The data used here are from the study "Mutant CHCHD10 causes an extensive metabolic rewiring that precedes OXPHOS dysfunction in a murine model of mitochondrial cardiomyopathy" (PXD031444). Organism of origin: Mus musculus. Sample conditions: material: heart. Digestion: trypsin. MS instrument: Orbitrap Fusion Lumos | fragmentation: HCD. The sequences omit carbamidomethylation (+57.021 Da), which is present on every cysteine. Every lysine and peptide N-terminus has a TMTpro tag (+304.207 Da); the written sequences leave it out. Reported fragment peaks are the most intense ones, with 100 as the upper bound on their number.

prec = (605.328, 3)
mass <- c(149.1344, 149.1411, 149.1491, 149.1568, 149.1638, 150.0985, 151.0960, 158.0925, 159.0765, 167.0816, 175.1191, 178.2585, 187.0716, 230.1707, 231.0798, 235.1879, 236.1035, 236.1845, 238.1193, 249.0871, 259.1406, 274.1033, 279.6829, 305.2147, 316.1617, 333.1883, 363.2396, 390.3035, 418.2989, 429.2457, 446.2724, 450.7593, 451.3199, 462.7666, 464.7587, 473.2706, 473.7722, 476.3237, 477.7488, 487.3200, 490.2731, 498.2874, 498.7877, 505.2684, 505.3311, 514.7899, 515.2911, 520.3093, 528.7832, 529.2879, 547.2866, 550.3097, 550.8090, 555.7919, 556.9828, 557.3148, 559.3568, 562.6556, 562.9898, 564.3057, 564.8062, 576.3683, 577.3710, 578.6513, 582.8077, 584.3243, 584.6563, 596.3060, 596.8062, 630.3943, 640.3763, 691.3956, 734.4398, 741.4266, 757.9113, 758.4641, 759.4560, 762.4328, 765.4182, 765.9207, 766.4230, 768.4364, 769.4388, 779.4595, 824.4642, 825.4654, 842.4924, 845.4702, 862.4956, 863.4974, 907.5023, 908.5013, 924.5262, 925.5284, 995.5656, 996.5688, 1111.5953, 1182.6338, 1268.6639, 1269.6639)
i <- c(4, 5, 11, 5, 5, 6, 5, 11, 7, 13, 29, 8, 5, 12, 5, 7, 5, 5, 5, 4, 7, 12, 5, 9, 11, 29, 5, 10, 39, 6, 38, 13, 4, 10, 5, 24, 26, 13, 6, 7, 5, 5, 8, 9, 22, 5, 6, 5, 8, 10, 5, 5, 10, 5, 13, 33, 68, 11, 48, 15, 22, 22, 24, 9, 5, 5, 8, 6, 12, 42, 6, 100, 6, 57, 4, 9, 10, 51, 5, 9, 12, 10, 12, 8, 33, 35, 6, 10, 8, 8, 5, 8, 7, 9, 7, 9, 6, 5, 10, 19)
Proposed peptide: ISADAM(+15.99)M(+15.99)QALLGTR
ID confidence: probable, 90%
PTMs: oxidation on M6 and oxidation on M7
Elemental formula: C69[13C]7H133N19[15N]2O25S2
Calculated mass: 1812.9398 Da
Share of listed intensity explained: 44%
Bond coverage: 10 of 13
From protein: Troponin I, cardiac muscle (Tnni3, P48787)
Residues: 150-163
Species: Mus musculus
Observed mass: 1812.962 Da
Order taken from the database: M6-Q8, G12-T13
Assignments:
158.0925 y1-NH3
159.0765 SA internal
175.1191 y1
187.0716 AD internal
259.1406 y2-NH3
274.1033 SAD internal
305.2147 tag ion
316.1617 y3-NH3
333.1883 y3
390.3035 a1
418.2989 b1
429.2457 y4-NH3
446.2724 y4
487.3200 b2-H2O
505.3311 b2
559.3568 y5
576.3683 b3
630.3943 y6
691.3956 b4
734.4398 a5
741.4266 y7-NH3
762.4328 b5
845.4702 b6-CH4SO